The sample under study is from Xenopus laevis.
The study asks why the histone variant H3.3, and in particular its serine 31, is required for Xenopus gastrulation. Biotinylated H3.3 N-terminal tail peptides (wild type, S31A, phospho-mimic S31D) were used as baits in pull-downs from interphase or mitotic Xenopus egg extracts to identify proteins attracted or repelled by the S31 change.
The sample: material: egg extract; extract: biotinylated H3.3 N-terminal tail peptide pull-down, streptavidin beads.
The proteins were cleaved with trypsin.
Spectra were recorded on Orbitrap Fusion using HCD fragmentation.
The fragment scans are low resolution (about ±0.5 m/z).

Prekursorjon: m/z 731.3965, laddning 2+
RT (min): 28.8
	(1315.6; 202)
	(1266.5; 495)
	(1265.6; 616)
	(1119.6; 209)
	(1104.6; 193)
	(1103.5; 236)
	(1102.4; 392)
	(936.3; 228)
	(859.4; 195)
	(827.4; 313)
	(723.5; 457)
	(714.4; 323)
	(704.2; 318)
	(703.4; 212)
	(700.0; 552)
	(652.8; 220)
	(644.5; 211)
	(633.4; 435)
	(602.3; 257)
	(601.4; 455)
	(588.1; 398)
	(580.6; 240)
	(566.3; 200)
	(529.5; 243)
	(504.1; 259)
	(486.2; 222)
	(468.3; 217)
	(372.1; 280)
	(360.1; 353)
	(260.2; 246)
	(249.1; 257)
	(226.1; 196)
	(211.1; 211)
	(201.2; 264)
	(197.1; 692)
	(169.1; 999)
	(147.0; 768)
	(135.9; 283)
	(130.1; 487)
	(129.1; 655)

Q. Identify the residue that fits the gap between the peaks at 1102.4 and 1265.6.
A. The gap is 163.2, which matches tyrosine (Y), residue mass 163.1.

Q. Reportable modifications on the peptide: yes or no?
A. No reportable modification.

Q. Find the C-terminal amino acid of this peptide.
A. It is lysine (K).

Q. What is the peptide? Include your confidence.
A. PVYFQRPENALK, 99%

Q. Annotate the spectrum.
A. 147.0 y1; 260.2 y2; 827.4 y7; 1102.4 y9; 1265.6 y10; 633.4 y10^2; 197.1 b2; 360.1 b3; 566.3 b9^2; 1315.6 b11; 129.1 y1-18; 169.1 a2; 135.9 imm. Y; 1103.5 y9+i; 1266.5 y10+i

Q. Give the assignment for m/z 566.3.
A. m/z: 566.3 | Ion: b9^2 | Description: the first 9 residues (PVYFQRPEN), charge 2+

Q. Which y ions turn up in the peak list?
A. y1, y2, y7, y9 and y10.